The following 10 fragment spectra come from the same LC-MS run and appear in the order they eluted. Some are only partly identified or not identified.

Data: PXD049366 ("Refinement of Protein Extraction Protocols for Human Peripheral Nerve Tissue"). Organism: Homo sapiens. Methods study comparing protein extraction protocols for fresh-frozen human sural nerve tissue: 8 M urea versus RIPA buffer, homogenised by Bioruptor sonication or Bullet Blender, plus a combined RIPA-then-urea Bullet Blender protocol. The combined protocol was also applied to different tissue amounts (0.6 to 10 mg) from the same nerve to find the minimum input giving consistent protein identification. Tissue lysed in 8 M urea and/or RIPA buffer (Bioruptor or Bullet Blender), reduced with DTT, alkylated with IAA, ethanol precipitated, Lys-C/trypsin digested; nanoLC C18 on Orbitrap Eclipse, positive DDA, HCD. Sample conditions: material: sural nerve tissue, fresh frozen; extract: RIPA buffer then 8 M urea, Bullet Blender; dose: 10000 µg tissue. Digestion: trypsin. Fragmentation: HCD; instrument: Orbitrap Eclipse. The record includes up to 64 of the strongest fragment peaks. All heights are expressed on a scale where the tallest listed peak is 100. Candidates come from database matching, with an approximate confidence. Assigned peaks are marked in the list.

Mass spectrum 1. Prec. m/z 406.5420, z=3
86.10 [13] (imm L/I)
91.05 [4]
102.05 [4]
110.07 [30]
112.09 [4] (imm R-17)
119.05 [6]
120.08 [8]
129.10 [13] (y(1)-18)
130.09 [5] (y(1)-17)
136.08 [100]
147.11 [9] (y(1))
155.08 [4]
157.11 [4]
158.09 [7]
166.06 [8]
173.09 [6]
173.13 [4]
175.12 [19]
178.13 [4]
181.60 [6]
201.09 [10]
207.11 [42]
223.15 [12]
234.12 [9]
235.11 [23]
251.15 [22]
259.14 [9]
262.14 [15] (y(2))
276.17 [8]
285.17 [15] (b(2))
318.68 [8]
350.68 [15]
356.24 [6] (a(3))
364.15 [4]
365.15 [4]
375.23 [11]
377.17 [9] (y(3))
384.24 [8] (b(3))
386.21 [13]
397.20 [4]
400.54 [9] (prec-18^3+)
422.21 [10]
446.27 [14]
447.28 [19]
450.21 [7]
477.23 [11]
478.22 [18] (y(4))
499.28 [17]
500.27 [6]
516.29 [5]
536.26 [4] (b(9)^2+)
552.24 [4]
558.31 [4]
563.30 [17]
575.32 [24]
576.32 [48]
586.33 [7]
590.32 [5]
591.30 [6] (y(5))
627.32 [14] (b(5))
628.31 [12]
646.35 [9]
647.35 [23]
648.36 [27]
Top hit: RQVDQLTN[Deamidated]DK (80%) / anything else (20%)
Neutral mass: 1216.604 Da

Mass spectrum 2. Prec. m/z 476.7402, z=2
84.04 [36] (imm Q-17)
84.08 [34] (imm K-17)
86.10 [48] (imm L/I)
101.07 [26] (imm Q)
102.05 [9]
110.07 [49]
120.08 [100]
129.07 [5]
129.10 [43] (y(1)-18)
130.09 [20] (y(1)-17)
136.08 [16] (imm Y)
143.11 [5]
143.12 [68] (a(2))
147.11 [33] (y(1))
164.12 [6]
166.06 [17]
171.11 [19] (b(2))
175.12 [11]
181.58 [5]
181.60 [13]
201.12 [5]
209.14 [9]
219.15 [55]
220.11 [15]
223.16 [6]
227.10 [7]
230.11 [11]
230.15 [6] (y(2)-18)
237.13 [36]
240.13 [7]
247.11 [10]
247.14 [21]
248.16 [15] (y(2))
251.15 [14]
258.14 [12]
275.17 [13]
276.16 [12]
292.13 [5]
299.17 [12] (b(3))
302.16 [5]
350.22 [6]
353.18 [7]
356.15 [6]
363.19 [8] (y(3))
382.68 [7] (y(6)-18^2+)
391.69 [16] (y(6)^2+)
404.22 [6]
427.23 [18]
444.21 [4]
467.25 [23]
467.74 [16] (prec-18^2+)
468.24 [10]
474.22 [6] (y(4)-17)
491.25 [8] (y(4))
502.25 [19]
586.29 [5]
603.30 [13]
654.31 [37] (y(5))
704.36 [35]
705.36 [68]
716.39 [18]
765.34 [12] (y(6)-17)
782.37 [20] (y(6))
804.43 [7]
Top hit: GLQYQDTK (99%)
Theoretical neutral mass: 951.4662 Da
Intensity explained: 42%
Neutral mass: 951.466 Da
Specificity: one end was not made by the enzyme
Stretches of unproven order: G1-L2

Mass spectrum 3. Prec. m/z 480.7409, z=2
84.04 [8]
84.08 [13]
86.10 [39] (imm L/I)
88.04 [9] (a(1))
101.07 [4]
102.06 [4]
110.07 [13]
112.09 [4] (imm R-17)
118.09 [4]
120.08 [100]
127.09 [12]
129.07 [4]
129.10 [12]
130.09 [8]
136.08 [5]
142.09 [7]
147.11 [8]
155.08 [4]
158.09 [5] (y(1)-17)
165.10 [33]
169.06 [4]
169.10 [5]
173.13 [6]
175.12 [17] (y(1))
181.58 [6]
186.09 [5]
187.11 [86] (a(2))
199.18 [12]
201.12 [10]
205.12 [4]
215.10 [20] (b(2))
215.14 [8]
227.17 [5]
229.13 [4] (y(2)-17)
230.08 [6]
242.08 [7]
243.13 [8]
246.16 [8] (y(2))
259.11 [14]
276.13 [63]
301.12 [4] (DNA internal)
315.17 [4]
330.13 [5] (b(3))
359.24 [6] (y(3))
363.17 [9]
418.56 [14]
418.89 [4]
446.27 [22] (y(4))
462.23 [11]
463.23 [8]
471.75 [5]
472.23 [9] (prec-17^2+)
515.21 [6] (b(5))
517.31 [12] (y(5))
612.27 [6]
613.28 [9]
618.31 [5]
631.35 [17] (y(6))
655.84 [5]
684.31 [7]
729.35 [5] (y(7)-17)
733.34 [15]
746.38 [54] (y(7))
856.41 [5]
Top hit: DVDNASLAR (99%)
Theoretical neutral mass: 959.4672 Da
Intensity explained: 40%
Neutral mass: 959.467 Da
Specificity: one end was not made by the enzyme
Stretches of unproven order: D1-V2

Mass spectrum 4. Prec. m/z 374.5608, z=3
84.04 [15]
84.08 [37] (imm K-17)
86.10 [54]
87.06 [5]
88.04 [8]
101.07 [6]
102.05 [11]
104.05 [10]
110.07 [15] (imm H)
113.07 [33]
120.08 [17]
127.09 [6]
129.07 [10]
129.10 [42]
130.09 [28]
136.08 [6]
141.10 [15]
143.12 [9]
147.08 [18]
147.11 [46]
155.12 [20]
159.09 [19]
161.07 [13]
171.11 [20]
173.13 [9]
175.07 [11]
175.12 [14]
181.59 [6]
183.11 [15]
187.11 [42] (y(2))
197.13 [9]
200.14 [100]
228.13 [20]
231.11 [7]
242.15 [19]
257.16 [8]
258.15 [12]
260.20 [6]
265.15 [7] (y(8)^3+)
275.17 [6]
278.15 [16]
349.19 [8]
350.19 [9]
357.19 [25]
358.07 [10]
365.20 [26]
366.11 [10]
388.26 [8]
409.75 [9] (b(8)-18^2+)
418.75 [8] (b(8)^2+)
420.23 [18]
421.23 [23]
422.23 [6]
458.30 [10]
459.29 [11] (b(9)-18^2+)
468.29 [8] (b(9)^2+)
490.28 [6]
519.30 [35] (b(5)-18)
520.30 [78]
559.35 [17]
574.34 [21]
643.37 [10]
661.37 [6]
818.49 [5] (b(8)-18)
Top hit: KVTHAVVTVPA (40%) / anything else (60%)
Neutral mass: 1120.661 Da

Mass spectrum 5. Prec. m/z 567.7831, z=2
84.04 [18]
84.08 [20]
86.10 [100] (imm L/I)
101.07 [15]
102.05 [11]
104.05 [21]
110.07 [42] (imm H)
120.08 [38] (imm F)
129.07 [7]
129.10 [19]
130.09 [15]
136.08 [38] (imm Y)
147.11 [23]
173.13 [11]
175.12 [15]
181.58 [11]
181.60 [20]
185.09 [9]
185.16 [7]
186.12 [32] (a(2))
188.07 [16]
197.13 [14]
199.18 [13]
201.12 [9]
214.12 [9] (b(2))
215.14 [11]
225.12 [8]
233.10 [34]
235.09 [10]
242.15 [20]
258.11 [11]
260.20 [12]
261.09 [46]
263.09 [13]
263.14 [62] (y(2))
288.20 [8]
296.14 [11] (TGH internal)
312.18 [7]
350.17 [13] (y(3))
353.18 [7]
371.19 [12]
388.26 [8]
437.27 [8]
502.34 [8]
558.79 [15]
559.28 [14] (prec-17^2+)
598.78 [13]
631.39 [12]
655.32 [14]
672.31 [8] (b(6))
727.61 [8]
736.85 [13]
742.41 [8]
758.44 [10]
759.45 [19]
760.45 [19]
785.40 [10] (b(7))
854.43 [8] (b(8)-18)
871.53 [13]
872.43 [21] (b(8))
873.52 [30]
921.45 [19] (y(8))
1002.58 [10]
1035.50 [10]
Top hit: NVTGHYISPF (40%) / anything else (60%)
Neutral mass: 1133.552 Da

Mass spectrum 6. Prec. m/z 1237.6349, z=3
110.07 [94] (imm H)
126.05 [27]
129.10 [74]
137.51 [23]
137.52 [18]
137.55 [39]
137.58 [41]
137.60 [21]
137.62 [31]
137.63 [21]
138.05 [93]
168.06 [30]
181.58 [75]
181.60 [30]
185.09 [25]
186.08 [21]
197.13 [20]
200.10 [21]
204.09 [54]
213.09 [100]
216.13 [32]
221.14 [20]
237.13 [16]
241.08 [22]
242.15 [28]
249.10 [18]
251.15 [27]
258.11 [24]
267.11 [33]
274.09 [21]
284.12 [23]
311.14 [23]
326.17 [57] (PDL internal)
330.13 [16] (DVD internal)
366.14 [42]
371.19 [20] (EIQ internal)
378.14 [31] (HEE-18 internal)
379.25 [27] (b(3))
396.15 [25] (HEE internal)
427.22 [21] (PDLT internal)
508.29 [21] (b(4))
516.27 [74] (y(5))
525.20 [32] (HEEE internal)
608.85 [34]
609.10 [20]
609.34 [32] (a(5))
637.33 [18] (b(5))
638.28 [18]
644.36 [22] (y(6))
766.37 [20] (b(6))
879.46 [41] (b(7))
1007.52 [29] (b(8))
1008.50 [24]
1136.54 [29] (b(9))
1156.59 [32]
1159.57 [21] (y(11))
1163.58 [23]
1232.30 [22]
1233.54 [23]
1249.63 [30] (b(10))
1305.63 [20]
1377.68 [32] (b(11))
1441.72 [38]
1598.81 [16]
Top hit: KLHEEEIQELQAQIQEQHVQIDVDVSKPDLTA (90%)
Theoretical neutral mass: 3709.8799 Da
Intensity explained: 34%
Neutral mass: 3709.883 Da
Specificity: one end was not made by the enzyme
Stretches of unproven order: K1-H3, A12-I21, D22-S26, P28-A32

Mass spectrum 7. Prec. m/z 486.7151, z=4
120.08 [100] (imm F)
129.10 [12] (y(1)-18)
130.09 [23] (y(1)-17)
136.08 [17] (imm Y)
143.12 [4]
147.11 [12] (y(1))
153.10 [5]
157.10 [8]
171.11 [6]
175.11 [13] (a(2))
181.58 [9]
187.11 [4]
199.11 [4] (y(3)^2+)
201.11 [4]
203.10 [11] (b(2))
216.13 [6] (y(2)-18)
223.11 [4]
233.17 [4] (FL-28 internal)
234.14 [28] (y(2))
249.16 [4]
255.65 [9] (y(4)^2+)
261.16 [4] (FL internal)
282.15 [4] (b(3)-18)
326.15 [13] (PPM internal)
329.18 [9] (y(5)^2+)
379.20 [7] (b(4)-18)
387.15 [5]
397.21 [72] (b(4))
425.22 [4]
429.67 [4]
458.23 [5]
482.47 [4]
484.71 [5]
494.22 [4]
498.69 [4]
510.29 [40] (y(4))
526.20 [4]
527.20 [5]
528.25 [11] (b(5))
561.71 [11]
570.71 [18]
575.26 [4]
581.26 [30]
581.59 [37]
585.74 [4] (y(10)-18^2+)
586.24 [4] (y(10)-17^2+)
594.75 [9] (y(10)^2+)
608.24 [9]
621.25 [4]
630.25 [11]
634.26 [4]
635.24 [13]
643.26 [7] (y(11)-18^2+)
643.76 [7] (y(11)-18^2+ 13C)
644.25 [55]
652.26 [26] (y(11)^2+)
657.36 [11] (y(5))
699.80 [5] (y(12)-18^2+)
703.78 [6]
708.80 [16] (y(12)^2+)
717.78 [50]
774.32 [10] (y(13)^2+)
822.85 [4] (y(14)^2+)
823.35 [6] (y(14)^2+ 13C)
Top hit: TTPPMLDSDGSFFLYSK plus a calcium ion in place of two protons (+37.947 Da), site not determined (90%)
Neutral mass: 1942.831 Da

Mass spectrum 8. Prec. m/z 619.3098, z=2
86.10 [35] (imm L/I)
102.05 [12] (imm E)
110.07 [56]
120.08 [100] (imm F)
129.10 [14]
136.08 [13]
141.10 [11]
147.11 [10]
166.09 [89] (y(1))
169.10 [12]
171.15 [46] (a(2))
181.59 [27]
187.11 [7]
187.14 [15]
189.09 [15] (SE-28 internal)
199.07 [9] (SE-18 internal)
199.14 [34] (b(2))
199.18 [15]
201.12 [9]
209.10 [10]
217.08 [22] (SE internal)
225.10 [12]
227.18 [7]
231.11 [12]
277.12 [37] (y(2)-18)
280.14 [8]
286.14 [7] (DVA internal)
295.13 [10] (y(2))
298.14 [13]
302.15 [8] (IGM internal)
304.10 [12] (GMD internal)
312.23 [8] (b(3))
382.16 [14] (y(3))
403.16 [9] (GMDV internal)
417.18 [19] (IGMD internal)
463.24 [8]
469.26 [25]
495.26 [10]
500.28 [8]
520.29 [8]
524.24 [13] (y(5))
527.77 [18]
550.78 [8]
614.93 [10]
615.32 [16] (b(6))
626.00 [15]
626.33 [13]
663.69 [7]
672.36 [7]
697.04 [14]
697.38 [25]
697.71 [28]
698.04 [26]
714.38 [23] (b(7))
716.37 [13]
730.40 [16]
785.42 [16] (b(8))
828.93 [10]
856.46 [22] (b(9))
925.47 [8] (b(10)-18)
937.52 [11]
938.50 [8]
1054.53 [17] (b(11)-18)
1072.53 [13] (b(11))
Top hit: VVIGMDVAASEF (99%)
Theoretical neutral mass: 1236.6060 Da
Intensity explained: 53%
Neutral mass: 1236.605 Da
Specificity: one end was not made by the enzyme
Stretches of unproven order: G4-D6

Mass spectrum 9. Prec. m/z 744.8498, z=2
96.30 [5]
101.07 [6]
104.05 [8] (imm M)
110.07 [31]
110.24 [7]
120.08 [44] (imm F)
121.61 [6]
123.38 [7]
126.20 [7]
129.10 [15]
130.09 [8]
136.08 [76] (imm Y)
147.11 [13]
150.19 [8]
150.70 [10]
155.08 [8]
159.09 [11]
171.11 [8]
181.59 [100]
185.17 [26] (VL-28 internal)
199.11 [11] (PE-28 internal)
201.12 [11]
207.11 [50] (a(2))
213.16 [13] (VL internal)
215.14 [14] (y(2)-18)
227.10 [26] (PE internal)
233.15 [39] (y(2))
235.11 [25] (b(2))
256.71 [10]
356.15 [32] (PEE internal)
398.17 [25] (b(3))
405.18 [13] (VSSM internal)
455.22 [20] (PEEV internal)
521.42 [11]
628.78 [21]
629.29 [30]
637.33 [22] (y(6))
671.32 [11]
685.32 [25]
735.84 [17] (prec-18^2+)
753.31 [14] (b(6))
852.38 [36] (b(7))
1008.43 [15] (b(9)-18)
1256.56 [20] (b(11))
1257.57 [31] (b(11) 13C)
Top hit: SFYPEEVSSMVLT (85%) / anything else (15%)
Theoretical neutral mass: 1487.6854 Da
Intensity explained: 61%
Neutral mass: 1487.685 Da
Specificity: one end was not made by the enzyme
Stretches of unproven order: S1-F2, P4-E6, S8-V11, L12-T13

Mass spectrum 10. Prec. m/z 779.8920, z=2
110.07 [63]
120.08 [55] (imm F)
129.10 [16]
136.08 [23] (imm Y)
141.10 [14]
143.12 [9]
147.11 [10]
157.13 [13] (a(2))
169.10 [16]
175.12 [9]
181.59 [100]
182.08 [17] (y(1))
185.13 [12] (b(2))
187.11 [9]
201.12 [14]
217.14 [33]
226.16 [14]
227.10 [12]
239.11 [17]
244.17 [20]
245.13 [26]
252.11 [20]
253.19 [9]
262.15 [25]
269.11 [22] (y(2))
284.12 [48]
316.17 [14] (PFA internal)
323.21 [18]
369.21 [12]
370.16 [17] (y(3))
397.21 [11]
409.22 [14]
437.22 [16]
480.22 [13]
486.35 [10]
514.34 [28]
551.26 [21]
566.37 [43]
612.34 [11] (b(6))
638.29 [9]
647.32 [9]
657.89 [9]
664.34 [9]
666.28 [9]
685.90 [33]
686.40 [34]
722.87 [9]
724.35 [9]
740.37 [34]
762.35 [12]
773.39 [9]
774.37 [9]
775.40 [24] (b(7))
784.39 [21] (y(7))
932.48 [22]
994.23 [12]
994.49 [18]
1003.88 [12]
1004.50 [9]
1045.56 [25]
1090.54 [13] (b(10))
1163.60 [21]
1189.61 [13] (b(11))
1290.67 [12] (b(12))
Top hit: ALEGLQYPFAVTSY (99%)
Theoretical neutral mass: 1557.7715 Da
Intensity explained: 22%
Neutral mass: 1557.769 Da
Specificity: one end was not made by the enzyme
Stretches of unproven order: A1-L2, E3-Q6, P8-A10